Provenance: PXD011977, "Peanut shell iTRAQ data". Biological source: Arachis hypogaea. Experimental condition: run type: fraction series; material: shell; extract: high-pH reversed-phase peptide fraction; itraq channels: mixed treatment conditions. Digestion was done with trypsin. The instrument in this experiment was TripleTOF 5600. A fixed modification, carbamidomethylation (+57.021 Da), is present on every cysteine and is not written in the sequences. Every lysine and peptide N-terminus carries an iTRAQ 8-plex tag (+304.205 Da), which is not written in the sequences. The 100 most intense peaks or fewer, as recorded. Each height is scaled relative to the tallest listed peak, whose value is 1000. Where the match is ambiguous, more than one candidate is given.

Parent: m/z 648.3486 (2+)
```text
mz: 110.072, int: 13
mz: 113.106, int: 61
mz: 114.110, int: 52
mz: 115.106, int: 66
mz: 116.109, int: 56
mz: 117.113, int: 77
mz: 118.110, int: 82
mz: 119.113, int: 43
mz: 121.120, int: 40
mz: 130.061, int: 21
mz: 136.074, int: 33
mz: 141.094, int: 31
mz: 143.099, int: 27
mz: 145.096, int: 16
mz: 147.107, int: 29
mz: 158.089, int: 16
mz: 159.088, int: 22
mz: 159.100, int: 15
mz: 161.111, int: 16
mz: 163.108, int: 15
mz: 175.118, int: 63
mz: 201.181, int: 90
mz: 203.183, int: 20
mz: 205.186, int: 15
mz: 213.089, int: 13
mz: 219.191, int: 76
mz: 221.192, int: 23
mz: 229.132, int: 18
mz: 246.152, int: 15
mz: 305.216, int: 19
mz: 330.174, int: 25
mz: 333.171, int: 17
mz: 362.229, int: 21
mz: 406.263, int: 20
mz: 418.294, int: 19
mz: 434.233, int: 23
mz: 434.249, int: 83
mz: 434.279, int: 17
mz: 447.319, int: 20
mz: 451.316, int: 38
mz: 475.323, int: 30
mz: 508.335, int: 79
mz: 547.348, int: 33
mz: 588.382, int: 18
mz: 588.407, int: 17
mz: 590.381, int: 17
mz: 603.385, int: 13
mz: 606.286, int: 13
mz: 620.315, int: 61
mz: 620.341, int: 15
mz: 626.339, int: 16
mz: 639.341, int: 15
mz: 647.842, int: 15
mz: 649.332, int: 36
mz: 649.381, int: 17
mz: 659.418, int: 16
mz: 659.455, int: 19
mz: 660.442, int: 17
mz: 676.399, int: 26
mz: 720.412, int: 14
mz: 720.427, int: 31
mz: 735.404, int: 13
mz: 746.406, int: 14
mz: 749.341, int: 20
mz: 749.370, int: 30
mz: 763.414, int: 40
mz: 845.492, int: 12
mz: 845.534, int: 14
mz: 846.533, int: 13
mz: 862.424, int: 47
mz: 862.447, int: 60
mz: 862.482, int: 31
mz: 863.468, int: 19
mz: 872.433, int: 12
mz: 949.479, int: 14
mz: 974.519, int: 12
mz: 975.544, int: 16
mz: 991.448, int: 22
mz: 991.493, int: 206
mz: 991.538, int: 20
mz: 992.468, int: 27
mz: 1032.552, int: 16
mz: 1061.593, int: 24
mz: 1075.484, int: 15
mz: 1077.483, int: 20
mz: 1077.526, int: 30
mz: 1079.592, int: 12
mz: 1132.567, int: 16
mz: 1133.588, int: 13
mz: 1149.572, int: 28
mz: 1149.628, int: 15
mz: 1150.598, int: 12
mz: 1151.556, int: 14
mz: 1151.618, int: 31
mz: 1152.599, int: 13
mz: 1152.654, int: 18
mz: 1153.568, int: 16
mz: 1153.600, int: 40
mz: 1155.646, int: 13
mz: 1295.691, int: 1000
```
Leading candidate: EIESWTAR
Conf.: 90%
Lower-ranked matches: none
Elemental formula: C50[13C]7H90N15[15N]O18
Calculated mass: 1294.6824 Da
Precursor mass error: +0.2 ppm
Share of listed intensity explained: 50%
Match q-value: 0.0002
Precursor neutral mass: 1294.683 Da
Order not shown by the fragments: none
Peak labels: tag reporter at 113.106, tag reporter at 114.110, tag reporter at 115.106, tag reporter at 116.109, tag reporter at 117.113, tag reporter at 118.110, tag reporter at 119.113, tag reporter at 121.120, y1 at 175.118, y2-NH3 at 229.132, y2 at 246.152, y3-NH3 at 330.174, a1 at 406.263, b1 at 434.249, b2 at 547.348, y5 at 620.315, parent-H2O++ at 639.341, y6 at 749.370, b4 at 763.414, y7 at 862.447, b5 at 949.479, parent at 1295.691